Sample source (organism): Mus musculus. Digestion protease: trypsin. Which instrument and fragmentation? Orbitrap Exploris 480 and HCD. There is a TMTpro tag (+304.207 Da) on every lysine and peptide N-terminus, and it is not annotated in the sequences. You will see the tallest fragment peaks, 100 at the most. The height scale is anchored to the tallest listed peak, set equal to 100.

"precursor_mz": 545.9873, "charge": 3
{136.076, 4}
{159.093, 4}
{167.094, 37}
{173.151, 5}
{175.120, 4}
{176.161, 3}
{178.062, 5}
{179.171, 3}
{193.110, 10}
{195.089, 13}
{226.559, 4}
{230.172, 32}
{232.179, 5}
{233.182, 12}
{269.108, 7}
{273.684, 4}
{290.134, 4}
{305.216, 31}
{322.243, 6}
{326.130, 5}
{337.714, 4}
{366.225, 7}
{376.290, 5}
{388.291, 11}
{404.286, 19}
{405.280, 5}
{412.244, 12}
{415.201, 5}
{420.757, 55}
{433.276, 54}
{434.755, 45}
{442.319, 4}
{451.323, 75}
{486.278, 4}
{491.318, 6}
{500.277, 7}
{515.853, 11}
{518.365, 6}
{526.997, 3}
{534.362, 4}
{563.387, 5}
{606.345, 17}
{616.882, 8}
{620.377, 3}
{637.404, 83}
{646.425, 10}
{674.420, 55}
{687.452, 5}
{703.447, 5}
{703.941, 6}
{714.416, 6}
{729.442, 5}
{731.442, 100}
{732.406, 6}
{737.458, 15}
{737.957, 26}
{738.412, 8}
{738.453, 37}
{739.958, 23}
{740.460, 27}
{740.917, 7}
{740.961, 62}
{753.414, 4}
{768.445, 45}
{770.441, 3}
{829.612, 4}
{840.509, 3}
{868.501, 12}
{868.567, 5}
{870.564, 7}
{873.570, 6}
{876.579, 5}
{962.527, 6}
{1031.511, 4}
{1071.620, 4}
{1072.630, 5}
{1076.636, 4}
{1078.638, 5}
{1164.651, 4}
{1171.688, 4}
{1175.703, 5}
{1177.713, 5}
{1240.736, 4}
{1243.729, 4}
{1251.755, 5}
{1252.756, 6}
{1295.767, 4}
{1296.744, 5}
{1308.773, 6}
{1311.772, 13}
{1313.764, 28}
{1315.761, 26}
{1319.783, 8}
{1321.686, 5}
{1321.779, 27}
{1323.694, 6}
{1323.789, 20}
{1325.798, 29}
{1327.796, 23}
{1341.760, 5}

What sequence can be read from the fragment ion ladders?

A neutral mass of 1634.940 Da follows from the precursor at m/z 545.9873 with charge 3+.

Reading the y ions from the C-terminus, with water plus a proton (19.018) as the start:
y1 451.323: +432.305 = K(+304.21)
y2 637.404: +186.081 = W
y3 768.445: +131.041 = M
y5 962.527: +194.082 = a gap consistent with G + H
From the last y ion up to MH+: 673.42 = an open gap

b ladder, starting at 1.007 for a proton, read from the N-terminus:
b1 433.276: +432.269 = Q with the terminal +304.21
b3 674.420: +241.144 = a gap consistent with L/I + Q
b4 731.442: +57.022 = G
b5 868.501: +137.059 = H
Between the last b ion and the whole peptide (MH+ - H2O): 749.44 = an open gap

These steps get as far as Q[241.144 Da]GHMWK, leaving the gaps open.

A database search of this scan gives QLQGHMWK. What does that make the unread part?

The gap of 241.144 is LQ, calculated 241.143.
The whole peptide comes to 1634.921 Da, against 1634.940 measured.

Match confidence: 0.99
Fragment ions: 451.323: y1; 637.404: y2; 768.445: y3; 962.527: y5; 433.276: b1; 674.420: b3; 731.442: b4; 868.501: b5; 434.755: b5++; 500.277: b6++; 620.377: y2-NH3; 714.416: b4-NH3; 405.280: a1; 518.365: a2; 646.425: a3; 703.447: a4; 840.509: a5; 326.130: int(GHM); 159.093: imm. W; 305.216: whole tag